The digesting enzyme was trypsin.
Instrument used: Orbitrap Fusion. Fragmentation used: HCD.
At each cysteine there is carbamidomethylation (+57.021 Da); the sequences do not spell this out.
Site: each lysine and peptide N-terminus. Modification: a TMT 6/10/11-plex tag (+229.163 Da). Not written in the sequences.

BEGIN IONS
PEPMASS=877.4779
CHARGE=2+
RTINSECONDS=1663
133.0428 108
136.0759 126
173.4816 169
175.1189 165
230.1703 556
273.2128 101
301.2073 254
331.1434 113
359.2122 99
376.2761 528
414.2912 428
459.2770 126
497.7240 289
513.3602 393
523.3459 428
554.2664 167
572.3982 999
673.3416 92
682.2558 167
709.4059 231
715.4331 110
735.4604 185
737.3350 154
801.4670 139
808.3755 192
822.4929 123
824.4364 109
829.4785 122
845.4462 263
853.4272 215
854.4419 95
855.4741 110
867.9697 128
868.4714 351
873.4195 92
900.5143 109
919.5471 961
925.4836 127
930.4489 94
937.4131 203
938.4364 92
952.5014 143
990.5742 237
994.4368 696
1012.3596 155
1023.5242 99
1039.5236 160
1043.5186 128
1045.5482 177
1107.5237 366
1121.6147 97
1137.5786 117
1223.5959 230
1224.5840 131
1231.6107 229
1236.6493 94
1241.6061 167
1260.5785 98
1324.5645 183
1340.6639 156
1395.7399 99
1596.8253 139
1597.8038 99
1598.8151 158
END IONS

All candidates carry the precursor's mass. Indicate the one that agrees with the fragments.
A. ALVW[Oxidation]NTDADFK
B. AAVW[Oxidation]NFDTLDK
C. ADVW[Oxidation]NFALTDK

Option A: ALVW[Oxidation]NTDADFK. Matches (b and y ions) = 15 for A, 2 for B and 2 for C.

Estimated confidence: good, 90%
Annotated peaks: 230.1703 tag ion | 273.2128 a1 | 301.2073 b1 | 376.2761 y1 | 414.2912 b2 | 513.3602 b3 | 523.3459 y2 | 709.4059 y4 | 715.4331 b4 | 824.4364 y5 | 829.4785 b5 | 868.4714 prec-H2O(2+) | 925.4836 y6 | 1039.5236 y7 | 1045.5482 b7 | 1223.5959 y8-H2O | 1224.5840 y8-NH3 | 1231.6107 b9 | 1241.6061 y8 | 1340.6639 y9